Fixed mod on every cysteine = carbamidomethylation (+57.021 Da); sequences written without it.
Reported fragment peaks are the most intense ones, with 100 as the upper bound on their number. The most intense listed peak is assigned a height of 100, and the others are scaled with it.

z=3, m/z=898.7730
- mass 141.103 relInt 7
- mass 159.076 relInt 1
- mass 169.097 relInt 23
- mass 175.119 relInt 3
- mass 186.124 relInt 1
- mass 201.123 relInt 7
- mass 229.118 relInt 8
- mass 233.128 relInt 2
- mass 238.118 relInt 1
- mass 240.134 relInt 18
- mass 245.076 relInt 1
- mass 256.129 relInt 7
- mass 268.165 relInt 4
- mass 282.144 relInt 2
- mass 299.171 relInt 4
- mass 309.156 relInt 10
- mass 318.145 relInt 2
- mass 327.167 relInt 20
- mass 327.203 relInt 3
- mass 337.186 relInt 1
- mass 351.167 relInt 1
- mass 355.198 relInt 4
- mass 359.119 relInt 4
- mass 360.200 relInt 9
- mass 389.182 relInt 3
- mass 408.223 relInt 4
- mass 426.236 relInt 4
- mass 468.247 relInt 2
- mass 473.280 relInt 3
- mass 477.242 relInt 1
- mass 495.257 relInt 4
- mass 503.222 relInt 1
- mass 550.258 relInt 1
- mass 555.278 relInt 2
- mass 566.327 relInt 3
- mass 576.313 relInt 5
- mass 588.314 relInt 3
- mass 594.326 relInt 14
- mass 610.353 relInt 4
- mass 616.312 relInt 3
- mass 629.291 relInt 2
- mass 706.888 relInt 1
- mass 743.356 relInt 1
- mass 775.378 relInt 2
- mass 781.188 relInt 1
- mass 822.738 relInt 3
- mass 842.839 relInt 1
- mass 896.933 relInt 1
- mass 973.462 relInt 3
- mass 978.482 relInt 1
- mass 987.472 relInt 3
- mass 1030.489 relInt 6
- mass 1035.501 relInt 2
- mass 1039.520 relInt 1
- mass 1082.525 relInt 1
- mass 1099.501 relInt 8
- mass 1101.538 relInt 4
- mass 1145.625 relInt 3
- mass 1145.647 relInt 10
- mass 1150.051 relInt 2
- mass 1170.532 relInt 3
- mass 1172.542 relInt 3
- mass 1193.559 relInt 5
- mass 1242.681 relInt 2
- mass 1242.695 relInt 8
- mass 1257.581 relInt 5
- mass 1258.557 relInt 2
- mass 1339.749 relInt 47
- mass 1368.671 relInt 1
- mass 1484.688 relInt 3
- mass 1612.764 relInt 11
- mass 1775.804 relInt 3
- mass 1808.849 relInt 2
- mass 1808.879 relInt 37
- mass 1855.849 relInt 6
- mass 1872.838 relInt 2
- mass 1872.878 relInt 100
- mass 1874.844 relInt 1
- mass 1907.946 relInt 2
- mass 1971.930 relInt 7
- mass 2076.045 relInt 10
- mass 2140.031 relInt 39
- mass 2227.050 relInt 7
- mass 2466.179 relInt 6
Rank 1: VEPAASPAVPYGAGGISAGGM(ox)NNHLGGAR (almost certain, 99%)
Modifications: oxidation on M21 | Intensity explained: 69% | Cleavages seen: 15 of 28 | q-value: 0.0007 | Order taken from the database: V1-E2, P3-A5, P7-A8, G12-A13, G14-I16, G19-N23, G26-A28
Assigned peaks:
ion	m/z
int PA-CO	141.10
int AS	159.08
int PA	169.10
y1	175.12
a2	201.12
b2	229.12
int ASP-H2O	238.12
int PAA	240.13
int ASP	256.13
int PAV	268.17
int AGGI	299.17
int PYG	318.15
int PAAS	327.17
int SPAV	355.20
y4	360.20
int PYGA	389.18
b5	468.25
y5	473.28
int PAASPA	495.26
int PYGAGG	503.22
y11++	550.26
b6	555.28
y6	610.35
y13++	629.29
y27+++	822.74
y10-CH4SO	978.48
y11-CH4SO	1035.50
y11	1099.50
y12	1170.53
y13	1257.58
y16	1484.69
y18	1612.76
y19	1775.80
y20-CH4SO	1808.88
y20-NH3	1855.85
y20	1872.88
y21-CH4SO	1907.95
y21	1971.93
y23-CH4SO	2076.05
y23	2140.03
y24	2227.05
y27	2466.18

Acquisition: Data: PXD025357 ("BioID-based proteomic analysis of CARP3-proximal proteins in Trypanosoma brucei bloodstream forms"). The sample derives from Trypanosoma brucei. Sample details: material: cells; time: bloodstream form. The digestion used trypsin. Mass spectrometer used: Q Exactive. The software merged each recognised isotope cluster into one peak at charge 1.